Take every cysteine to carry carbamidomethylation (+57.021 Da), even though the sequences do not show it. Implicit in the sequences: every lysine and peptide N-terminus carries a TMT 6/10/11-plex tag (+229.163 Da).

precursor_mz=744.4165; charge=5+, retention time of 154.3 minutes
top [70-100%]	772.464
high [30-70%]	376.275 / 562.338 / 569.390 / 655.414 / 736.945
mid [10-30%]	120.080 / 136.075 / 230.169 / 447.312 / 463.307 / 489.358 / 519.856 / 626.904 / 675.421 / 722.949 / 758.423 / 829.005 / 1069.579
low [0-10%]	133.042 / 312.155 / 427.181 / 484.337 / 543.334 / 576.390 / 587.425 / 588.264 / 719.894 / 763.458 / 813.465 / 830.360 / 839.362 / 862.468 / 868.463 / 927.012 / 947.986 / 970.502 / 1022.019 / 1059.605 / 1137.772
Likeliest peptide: ELASQPDVDGFLVGGASLKPEFVDIIN(deam)AK
P(correct): 0.90
Runners-up: -
Modified residues: deamidation on N27
Calculated monoisotopic mass: 3717.0485 Da
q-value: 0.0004
From protein: Triosephosphate isomerase (USP5, A0ABI7XRR2)
Residues: 1061-1089
Taxon: Felis catus
Precursor neutral mass: 3717.046 Da
Residues the ladder does not order: E1-A3, S4-Q5, P6-D7, D9-V13, G14-I25
Fragment annotation: 376.275 -> y1; 447.312 -> y2; 562.338 -> y3; 675.421 -> y4; 1059.605 -> y16++; 543.334 -> b3; 758.423 -> b5; 970.502 -> b7; 1069.579 -> b8; 312.155 -> int. PDV; 427.181 -> int. PDVD; 588.264 -> int. PEFVD; 120.080 -> immonium F; 230.169 -> intact tag

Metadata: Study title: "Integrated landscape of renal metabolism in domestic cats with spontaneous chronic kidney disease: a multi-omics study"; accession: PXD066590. Sampled organism(s): Felis catus. The peptides come from proteins digested with trypsin. Tandem mass spectra were obtained on Orbitrap Fusion Lumos.